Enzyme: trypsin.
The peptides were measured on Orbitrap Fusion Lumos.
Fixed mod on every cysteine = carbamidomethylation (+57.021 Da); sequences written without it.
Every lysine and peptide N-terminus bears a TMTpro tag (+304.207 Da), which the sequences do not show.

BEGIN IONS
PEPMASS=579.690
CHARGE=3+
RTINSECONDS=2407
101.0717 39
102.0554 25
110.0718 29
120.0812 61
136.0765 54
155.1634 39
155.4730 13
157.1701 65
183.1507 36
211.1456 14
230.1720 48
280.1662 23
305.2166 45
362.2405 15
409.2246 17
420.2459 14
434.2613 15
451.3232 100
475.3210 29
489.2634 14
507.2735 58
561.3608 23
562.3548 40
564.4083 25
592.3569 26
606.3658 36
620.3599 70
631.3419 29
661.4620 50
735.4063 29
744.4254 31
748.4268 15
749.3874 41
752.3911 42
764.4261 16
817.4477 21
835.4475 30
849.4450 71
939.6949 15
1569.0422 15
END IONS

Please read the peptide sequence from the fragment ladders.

Neutral precursor mass: 1736.048 Da, from m/z 579.690 at charge 3+.

y ions in order from the C-terminus, measured from water plus a proton (19.018):
y1 451.3232: +432.3054 = K(+304.21)
y2 564.4083: +113.0851 = L/I
y3 661.4620: +97.0537 = P
Delta (MH+ - last y): 1075.59 = a gap of unknown composition

In the b series, reading runs from the N-terminus and begins at a proton (1.007):
b1 420.2459: +419.2386 = D with the terminal +304.21
b2 507.2735: +87.0276 = S
b3 620.3599: +113.0864 = L/I
b4 748.4268: +128.0669 = Q
b5 835.4475: +87.0207 = S

Joining the ladders at b 835.4475 and y 661.4620: 241.15 = a mass that would fit L/I + Q

Combined: DSLQS[241.15]PLK. These steps give only the mass of each gap. L is written for L/I.

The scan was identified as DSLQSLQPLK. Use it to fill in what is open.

- LQ: calculated 241.143, observed 241.15
The peptide's calculated mass is 1736.033 Da.

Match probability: 99%
Identified fragments: 101.0717 imm(Q) | 305.2166 whole tag | 420.2459 b1+ | 451.3232 y1+ | 489.2634 b2-H2O+ | 507.2735 b2+ | 564.4083 y2+ | 592.3569 a3+ | 620.3599 b3+ | 661.4620 y3+ | 748.4268 b4+ | 817.4477 b5-H2O+ | 835.4475 b5+